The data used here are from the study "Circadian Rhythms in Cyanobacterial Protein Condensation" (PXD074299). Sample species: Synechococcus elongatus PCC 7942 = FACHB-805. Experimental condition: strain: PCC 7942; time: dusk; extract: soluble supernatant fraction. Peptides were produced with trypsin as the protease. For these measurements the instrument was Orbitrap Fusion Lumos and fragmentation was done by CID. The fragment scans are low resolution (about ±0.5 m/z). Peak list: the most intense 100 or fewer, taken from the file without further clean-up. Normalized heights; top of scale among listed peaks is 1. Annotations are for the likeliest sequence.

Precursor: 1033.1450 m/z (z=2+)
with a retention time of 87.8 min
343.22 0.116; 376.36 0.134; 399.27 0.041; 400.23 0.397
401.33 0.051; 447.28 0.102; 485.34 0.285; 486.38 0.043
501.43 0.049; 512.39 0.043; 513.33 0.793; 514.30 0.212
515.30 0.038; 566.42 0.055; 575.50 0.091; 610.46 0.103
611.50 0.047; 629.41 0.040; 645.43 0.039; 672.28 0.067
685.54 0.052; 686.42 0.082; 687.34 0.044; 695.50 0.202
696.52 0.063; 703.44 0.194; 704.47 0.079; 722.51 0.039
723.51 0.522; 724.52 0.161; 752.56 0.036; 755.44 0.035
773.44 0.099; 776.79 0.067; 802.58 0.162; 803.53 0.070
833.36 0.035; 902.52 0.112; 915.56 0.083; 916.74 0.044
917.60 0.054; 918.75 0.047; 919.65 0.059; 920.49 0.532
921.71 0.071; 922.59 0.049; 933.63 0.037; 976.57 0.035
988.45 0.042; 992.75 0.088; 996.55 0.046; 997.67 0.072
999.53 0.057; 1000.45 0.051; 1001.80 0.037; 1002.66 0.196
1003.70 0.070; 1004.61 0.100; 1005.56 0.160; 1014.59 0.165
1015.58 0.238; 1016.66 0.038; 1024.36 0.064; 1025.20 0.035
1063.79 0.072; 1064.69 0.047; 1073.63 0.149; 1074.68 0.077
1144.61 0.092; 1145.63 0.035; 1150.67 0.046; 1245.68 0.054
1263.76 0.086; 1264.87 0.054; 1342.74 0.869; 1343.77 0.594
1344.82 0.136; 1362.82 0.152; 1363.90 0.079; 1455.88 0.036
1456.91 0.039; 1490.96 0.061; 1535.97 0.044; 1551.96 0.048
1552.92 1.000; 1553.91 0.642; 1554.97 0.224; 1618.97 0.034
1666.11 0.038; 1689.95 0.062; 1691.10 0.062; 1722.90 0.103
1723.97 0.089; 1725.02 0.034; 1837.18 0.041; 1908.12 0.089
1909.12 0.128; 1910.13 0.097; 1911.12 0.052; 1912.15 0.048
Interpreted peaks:
376.36: y1 +K[TMT6plex]
447.28: y2 +A
575.50: y3 +Q
703.44: y4 +Q
915.56: y6 +LV
1002.66: y7 +S
1073.63: y8 +A
1144.61: y9 +A
1342.74: y11 +PT
1455.88: y12 +L
1552.92: y13 +P
1666.11: y14 +L
1722.90: y15 +G
343.22: b1 +[TMT6plex]-L
400.23: b2 +G
513.33: b3 +L
610.46: b4 +P
723.51: b5 +L
992.75: b8 +PTA
1063.79: b9 +A
1150.67: b10 +S
1263.76: b11 +L
1362.82: b12 +V
1490.96: b13 +Q
1618.97: b14 +Q
1689.95: b15 +A
686.42: y4-NH3
1535.97: y13-NH3
485.34: a3
695.50: a5
802.58: y5 or b6-H2O
401.33: b2 13C
514.30: b3 13C
611.50: b4 13C
687.34: y4-NH3 13C
704.47: y4 13C
724.52: b5 13C
916.74: y6 13C
1003.70: y7 13C
1064.69: b9 13C
1074.68: y8 13C
1145.63: y9 13C
1264.87: b11 13C
1343.77: y11 13C
1363.90: b12 13C
1456.91: y12 13C
1553.91: y13 13C
1691.10: b15 13C
1723.97: y15 13C
Possible identities: {"[TMT6plex]-LGLPLPTAASLVQQAK[TMT6plex]": "99%"}
Mods: a TMT 6/10/11-plex tag on the N-terminus and a TMT 6/10/11-plex tag on K16
Molecular formula: C89[13C]8H167N21[15N]2O25
Mass error: +2.0 ppm
Share of listed intensity explained: 69%
Observed mass: 2064.275 Da
Residues whose order the peaks leave open: P6-T7